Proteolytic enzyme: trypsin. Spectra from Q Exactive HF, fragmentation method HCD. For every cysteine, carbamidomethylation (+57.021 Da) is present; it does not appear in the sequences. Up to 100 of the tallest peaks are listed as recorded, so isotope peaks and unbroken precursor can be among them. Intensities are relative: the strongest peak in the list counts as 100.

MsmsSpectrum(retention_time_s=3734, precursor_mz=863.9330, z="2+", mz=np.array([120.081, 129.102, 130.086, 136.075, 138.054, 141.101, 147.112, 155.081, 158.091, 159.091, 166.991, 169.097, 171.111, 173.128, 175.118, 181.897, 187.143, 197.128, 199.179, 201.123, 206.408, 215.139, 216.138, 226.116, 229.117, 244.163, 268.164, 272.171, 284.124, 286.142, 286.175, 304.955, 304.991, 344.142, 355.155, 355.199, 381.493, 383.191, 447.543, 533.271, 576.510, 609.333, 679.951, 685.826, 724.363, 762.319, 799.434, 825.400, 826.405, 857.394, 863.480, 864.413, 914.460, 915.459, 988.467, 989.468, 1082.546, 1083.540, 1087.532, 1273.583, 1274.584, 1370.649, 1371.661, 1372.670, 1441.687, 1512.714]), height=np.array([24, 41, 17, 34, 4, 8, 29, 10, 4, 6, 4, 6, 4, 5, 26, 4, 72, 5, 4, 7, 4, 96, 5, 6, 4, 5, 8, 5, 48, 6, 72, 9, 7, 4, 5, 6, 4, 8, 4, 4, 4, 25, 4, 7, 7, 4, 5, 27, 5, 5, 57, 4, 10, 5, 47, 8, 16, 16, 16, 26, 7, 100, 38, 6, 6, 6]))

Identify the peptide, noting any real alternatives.
TLAAPGEVYTDYVATR
Confidence: secure

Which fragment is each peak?
- 175.118: y1
- 609.333: y5
- 724.363: y6
- 825.400: y7
- 988.467: y8
- 1087.532: y9
- 1273.583: y11
- 1370.649: y12
- 685.826: y12++
- 1441.687: y13
- 1512.714: y14
- 215.139: b2
- 286.175: b3
- 158.091: y1-NH3
- 197.128: b2-H2O
- 268.164: b3-H2O
- 187.143: a2
- 141.101: internal-AP-CO
- 155.081: internal-PG
- 169.097: internal-AP
- 171.111: internal-VA
- 201.123: internal-EV-CO
- 226.116: internal-APG
- 229.117: internal-EV
- 284.124: internal-PGE
- 383.191: internal-PGEV
- 136.075: immonium Y
- 826.405: y7 13C
- 989.468: y8 13C
- 1274.584: y11 13C
- 1371.661: y12 13C
- 1372.670: y12 13C2

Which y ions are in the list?
y1, y5, y6, y7, y8, y9, y11, y12, y13 and y14.

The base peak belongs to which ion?
The identity of the m/z 1370.649 peak is y12: the last 12 residues (PGEVYTDYVATR), charge 1+.